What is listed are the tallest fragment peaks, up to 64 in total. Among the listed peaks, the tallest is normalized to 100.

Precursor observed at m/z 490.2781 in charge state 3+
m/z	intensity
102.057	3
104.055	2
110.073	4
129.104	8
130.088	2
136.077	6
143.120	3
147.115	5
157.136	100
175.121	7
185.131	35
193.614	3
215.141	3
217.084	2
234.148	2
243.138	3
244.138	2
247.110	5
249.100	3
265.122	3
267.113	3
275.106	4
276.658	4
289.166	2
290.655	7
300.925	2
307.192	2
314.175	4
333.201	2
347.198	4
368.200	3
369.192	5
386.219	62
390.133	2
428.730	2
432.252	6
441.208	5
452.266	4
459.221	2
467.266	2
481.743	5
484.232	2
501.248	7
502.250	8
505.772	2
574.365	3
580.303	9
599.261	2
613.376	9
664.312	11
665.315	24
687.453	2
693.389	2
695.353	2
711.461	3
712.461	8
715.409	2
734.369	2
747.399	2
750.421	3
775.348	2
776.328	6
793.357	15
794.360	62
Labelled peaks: 147.12 y1 +K, 613.38 y6, 307.19 y6^2+, 580.30 b5, 290.66 b5^2+, 693.39 b6 +I, 347.20 b6^2+, 428.73 b7^2+ +Y, 505.77 b9^2+ +PG, 129.10 y1-H2O, 130.09 y1-NH3, 110.07 imm. H, 136.08 imm. Y
Peptide: QRGTHIYPGVNVK [90%]
Monoisotopic mass: 1467.7946 Da
Mass error: +12.1 ppm
Bond coverage: 5 of 12
Observed mass: 1467.812 Da
Probable second peptide in the scan: AIEYDPNR/2 at m/z 489.24, with 175.12 y1, 185.13 b2, 289.17 y2, 314.18 b3, 386.22 y3, 501.25 y4, 664.31 y5, 793.36 y6

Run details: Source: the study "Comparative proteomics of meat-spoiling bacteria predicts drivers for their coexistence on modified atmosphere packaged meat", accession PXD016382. Conditions of this sample: material: bacterial cells; medium: meat simulation medium; time: exponential growth phase. The digestion used trypsin. Fragmentation by HCD; spectra measured on Q Exactive HF-X.